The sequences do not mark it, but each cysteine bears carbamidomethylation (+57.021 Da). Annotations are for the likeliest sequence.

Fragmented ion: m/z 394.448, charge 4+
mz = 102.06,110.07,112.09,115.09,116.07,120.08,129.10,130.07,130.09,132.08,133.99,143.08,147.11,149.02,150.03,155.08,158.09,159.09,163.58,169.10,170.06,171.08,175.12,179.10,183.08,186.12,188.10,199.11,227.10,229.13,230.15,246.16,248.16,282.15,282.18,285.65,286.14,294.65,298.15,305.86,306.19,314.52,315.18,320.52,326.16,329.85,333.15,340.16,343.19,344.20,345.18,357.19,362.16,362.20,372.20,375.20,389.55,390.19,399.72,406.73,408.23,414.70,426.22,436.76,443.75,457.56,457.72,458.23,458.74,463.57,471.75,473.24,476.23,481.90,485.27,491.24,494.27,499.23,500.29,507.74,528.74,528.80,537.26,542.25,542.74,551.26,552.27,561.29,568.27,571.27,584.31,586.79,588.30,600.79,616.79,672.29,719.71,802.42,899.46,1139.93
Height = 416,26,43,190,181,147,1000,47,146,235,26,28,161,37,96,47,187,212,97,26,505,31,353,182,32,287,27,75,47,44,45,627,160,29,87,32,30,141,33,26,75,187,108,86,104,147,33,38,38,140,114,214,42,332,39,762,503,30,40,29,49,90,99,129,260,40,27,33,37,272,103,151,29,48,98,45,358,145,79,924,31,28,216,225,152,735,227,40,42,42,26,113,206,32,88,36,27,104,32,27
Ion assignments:
y1 175.12
y2 246.16
y3 375.20
y3^2+ 188.10
y5 561.29
y10^2+ 568.27
y11^2+ 616.79
y12^3+ 463.57
b2 343.19
b8^2+ 507.74
b9^2+ 551.26
b10^2+ 600.79
y1-NH3 158.09
y2-NH3 229.13
y3-H2O 357.19
y3-H2O^2+ 179.10
b2-NH3 326.16
b2-NH3^2+ 163.58
b8-NH3^2+ 499.23
b9-H2O^2+ 542.25
b9-NH3^2+ 542.74
parent-NH3^4+ 390.19
internal PSSRED 672.29
imm E 102.06
imm R-NH3 112.09
imm W 159.09
Proposed sequence: WRPSSREDSVEAR
Match probability: 0.99
Modified residues: none
Cleavages seen: 8 of 12
Taxon: Mus musculus
Peptide ends: one end was not made by the enzyme

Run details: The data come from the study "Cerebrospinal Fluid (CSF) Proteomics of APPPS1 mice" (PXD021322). The specimen is from Mus musculus. Experimental condition: material: cerebrospinal fluid; time: adult. The peptides result from digestion with trypsin. Instrument = Q Exactive; fragmentation = HCD.